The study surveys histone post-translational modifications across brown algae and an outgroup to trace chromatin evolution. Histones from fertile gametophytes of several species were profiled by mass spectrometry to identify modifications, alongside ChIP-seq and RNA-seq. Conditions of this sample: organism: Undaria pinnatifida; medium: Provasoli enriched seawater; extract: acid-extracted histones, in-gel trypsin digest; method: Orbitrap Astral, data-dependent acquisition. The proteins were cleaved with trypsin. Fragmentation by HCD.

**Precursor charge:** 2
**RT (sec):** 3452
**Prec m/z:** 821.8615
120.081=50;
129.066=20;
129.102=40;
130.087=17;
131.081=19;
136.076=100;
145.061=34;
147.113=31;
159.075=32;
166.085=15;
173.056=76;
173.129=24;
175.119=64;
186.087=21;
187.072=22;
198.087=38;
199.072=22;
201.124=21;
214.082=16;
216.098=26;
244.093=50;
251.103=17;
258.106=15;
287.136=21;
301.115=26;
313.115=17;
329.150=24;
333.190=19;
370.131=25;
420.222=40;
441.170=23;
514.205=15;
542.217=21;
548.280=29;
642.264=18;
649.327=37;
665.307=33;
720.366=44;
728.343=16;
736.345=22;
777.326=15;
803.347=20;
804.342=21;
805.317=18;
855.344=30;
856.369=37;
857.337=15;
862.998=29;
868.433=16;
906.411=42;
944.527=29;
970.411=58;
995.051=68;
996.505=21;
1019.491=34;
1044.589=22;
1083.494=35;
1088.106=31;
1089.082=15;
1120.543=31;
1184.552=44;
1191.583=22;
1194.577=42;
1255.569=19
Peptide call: DGAGSATLSM[Oxidation]AHAGAYF
Probability: 99%
Mass error: -0.5 ppm | Bonds covered: 11 of 16 | Protein: Malate dehydrogenase (malate dehydrogenase, A0A097IUL2) | Protein positions: 254-270 | Order not shown by the fragments: D1-G2, S9-M10, H12-A15
Interpreted peaks: 136.076 [immonium Y]; 173.056 [b2]; 970.411 [y9]; 244.093 [b3]; 120.081 [immonium F]; 1184.552 [y11]; 906.411 [y9-CH4SO]; 1083.494 [y10]; 1019.491 [y10-CH4SO]; 145.061 [a2]; 665.307 [y6]; 1120.543 [y11-CH4SO]; 216.098 [a3]; 301.115 [b4]; 329.150 [y2]; 441.170 [b6-H2O]; 736.345 [y7]; 1191.583 [y12-CH4SO]; 542.217 [b7-H2O]; 287.136 [AGSA internal]; 186.087 [GAG internal]; 1255.569 [y12]; 166.085 [y1]